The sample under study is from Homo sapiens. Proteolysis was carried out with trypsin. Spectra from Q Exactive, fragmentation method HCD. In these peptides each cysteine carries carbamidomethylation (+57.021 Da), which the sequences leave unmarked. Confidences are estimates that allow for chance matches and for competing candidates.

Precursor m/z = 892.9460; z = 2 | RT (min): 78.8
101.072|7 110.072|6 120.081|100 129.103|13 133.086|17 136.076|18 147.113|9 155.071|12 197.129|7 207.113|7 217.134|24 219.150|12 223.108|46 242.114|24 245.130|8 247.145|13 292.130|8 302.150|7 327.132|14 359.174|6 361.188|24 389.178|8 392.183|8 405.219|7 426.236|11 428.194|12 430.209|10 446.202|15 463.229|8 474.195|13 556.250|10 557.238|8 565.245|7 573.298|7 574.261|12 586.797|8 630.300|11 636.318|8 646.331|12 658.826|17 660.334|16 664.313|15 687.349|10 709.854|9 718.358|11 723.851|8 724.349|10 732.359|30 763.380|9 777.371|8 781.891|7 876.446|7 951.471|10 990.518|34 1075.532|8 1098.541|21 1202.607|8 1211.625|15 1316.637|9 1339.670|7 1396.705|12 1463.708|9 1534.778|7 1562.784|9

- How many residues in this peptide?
  Number of residues: 16.

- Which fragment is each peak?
  imm. Q (101.07), imm. F (120.08), internal PF-CO (217.13), internal FV-CO (219.15), y2 (223.11), b3 (242.11), internal PF (245.13), internal FV (247.15), internal GPF (302.15), internal PDN (327.13), internal GPFG (359.17), internal NFV (361.19), b5-H2O (428.19), internal PFGQ (430.21), b5 (446.20), b6-H2O (556.25), b6-NH3 (557.24), b6 (574.26), b12^2+ (658.83), b7 (687.35), b13-NH3^2+ (723.85), b13-NH3^2+ M+1 (724.35), b13^2+ (732.36), y13-H2O^2+ (763.38), b14^2+ (781.89), y8 (951.47), b9 (990.52), y9 (1098.54), b11 (1202.61), y10 (1211.63), b12 (1316.64), y11 (1339.67), y12 (1396.71), b13 (1463.71), a14 (1534.78), b14 (1562.78)

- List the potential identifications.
  SGPFGQIFRPDNFVFG (very high, 99%)

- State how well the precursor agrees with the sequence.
  Calculated m/z: 892.9414; error: +5.2 ppm.

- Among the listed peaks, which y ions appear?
  y2, y8, y9, y10, y11 and y12.

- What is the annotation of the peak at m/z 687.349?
  That's b7 at m/z 687.349, in other words the first 7 residues (SGPFGQI), charge 1+.

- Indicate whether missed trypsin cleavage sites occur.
  Missed sites: 0.